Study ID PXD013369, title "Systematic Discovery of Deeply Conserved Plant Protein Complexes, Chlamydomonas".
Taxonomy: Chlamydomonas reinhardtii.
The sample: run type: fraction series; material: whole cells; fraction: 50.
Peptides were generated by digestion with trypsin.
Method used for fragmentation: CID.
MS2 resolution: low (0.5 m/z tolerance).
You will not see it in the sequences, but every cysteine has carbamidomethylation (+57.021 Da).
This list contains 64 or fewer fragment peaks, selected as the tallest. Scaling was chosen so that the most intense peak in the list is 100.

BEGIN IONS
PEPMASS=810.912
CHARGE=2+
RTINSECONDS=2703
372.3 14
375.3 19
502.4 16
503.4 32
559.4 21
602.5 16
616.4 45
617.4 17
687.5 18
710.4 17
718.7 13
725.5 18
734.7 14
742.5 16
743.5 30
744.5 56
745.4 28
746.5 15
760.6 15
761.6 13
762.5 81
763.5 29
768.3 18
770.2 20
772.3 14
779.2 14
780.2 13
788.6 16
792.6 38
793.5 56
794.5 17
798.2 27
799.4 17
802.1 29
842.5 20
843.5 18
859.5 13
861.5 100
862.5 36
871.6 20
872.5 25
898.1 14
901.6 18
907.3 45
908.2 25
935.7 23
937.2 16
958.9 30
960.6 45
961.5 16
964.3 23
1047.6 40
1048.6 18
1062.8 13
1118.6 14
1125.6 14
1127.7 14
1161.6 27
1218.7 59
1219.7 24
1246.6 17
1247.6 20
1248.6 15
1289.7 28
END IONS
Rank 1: SPFAGNSVVCVQSLR - 99%
Chemical formula: C69H113N21O22S
Monoisotopic mass: 1619.8090 Da
Intensity explained: 41%
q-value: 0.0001
Protein's organism: Chlamydomonas reinhardtii
Stretches of unproven order: S1-F3, S13-R15
Interpreted peaks: 861.5 = y7, 762.5 = y6, 1218.7 = y11, 960.6 = y8, 1047.6 = y9, 862.5 = y7 M+1, 503.4 = y4, 763.5 = y6 M+1, 802.1 = precursor-H2O^2, 1289.7 = y12, 1161.6 = y10, 1219.7 = y11 M+1, 375.3 = y3, 1048.6 = y9 M+1, 1246.6 = b12, 742.5 = b8-H2O, 602.5 = y5, 961.5 = y8 M+1, 1118.6 = b11, 859.5 = b9